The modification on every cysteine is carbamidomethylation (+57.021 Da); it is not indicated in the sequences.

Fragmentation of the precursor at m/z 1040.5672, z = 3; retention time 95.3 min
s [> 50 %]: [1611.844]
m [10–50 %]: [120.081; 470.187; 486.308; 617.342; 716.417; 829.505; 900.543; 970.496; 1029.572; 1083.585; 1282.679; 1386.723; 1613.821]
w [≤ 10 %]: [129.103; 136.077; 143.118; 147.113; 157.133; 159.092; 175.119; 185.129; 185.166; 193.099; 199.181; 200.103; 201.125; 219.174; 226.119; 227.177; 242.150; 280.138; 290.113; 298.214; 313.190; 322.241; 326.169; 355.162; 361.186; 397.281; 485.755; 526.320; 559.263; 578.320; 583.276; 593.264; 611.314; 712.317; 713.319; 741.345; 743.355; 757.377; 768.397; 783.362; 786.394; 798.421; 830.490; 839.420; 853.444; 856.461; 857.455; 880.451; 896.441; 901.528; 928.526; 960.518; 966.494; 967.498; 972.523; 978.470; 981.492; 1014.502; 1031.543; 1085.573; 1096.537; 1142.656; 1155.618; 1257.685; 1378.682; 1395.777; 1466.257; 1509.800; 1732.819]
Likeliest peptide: LLAVEACVNIAQLLPQEDLEALVMPTLR - high, 99%
Modified residues: only the fixed ones
Calculated mass: 3118.6770 Da
Error: +0.9 ppm
Explained intensity: 62%
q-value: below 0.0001
From protein: Serine/threonine-protein phosphatase 2A 65 kDa regulatory subunit A alpha isoform (PPP2R1A, P30153)
Protein positions: 222-249
Organism: Homo sapiens
Measured neutral mass: 3118.680 Da
Residues the ladder does not order: A6-C7, A11-Q12, P15-Q16, P25-L27
Identified fragments:
1611.84	y14
1083.59	b10
486.31	y4
617.34	y5
716.42	y6
1029.57	y9
970.50	b9
1386.72	y12
1282.68	b12
900.54	y8
829.51	y7
470.19	int. PQED
175.12	y1
226.12	int. PQ
1142.66	y10
227.18	b2
1257.69	y11
355.16	int. PQE
583.28	int. PQEDL
298.21	b3
199.18	a2
200.10	int. AQ
757.38	b7
1395.78	b13
712.32	int. PQEDLE
856.46	b8
157.13	int. LA-CO
185.13	int. LA
242.15	int. QL
526.32	b5
397.28	b4

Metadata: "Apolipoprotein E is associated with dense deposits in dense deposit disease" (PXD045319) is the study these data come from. Origin (species): Homo sapiens. Protease used: trypsin.